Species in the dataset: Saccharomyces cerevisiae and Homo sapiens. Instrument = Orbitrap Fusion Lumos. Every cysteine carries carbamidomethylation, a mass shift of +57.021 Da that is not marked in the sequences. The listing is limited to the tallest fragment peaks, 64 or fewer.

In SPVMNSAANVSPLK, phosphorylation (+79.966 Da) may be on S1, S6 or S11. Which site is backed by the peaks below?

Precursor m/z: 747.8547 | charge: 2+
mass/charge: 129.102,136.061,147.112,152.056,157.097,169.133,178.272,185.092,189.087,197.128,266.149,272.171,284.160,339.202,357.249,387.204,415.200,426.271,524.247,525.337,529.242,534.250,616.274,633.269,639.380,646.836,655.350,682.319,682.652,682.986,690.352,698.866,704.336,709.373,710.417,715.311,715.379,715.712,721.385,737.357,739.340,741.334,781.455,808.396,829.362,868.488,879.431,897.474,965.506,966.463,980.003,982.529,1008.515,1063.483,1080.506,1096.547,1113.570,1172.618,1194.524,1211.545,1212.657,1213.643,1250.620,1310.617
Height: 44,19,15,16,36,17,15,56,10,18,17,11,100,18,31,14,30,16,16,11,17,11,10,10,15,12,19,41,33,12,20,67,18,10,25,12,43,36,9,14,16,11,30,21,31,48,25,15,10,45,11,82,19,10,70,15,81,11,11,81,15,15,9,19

Ion evidence (y4 at 524.247, y7 at 808.396 and y8 at 879.431) fits S11, not S6. ion(s): b3 at 284.160, y10 at 1080.506 and y11 at 1211.545 | fits: S11 | does not fit: S1. S11 is the site: SPVMNSAANVS[+79.9663]PLK.

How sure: almost certain
What each peak is:
129.102  y1-H2O
147.112  y1
157.097  a2
169.133  int(PV-CO)
185.092  b2
197.128  int(PV)
266.149  b3-H2O
284.160  b3
357.249  y3
387.204  a4
415.200  b4
426.271  y4-H3PO4
524.247  y4
525.337  y5-H3PO4
529.242  b5
616.274  b6
639.380  y6-H3PO4
655.350  y13-H3PO4^2
698.866  precursor-H3PO4^2
704.336  y13^2
710.417  y7-H3PO4
737.357  y6
739.340  precursor-NH3^2
781.455  y8-H3PO4
808.396  y7
868.488  y9-H3PO4
879.431  y8
966.463  y9
982.529  y10-H3PO4
1063.483  y10-NH3
1080.506  y10
1113.570  y11-H3PO4
1194.524  y11-NH3
1211.545  y11
1250.620  b13-H3PO4
1310.617  y12